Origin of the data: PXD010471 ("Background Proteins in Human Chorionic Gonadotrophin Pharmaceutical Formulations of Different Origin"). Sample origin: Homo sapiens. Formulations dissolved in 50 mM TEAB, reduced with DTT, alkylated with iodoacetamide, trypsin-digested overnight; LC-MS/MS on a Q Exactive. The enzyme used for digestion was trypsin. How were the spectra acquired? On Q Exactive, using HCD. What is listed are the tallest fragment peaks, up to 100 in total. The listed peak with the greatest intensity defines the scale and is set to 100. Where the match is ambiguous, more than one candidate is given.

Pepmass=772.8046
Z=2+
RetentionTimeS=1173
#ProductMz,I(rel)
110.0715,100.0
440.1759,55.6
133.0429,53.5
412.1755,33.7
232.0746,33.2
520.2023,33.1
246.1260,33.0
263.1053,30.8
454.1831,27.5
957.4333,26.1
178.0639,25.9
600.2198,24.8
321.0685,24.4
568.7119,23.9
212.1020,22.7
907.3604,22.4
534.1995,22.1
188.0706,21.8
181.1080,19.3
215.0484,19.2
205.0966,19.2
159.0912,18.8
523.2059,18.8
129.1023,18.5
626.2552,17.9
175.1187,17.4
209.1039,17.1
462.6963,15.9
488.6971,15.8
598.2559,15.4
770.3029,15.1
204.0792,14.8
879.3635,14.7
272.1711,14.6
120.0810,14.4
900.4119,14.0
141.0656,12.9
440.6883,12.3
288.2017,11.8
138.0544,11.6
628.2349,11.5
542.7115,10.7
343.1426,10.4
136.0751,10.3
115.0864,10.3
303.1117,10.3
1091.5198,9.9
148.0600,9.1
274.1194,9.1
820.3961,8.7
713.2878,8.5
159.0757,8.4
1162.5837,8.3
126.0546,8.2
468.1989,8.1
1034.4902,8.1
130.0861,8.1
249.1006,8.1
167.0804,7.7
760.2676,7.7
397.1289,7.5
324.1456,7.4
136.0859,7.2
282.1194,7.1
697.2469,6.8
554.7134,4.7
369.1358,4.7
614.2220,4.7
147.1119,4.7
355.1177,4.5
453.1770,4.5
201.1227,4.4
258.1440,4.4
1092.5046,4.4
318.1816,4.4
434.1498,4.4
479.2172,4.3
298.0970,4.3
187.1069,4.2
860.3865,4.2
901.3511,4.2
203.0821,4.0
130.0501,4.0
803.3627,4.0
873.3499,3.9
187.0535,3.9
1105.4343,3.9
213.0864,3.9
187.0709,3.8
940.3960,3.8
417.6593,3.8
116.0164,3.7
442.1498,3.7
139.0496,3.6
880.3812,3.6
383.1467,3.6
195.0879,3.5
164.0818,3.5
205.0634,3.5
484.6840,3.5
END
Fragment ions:
m/z 205.0966: y1
m/z 318.1816: y2
m/z 1105.4343: y8
m/z 232.0746: b2
m/z 303.1117: b3
m/z 626.2552: b5
m/z 713.2878: b6
m/z 770.3029: b7
m/z 907.3604: b8
m/z 454.1831: b8++
m/z 534.1995: b9++
m/z 901.3511: y7-H2O
m/z 204.0792: a2
m/z 598.2559: a5
m/z 879.3635: a8
m/z 282.1194: internal SGH
m/z 355.1177: internal GHC[Carbamidomethyl]
m/z 369.1358: internal C[Carbamidomethyl]AH
m/z 434.1498: internal C[Carbamidomethyl]C[Carbamidomethyl]L
m/z 442.1498: internal SGHC[Carbamidomethyl]
m/z 468.1989: internal HWSG
m/z 110.0715: imm. H
m/z 133.0429: imm. C(cam)
m/z 159.0912: imm. W
Rank 1: AC[Carbamidomethyl]AHWSGHC[Carbamidomethyl]C[Carbamidomethyl]LW - 0.99
Matched intensity: 33%; Cleavages seen: 10 of 11; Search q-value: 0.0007; Observed mass: 1543.595 Da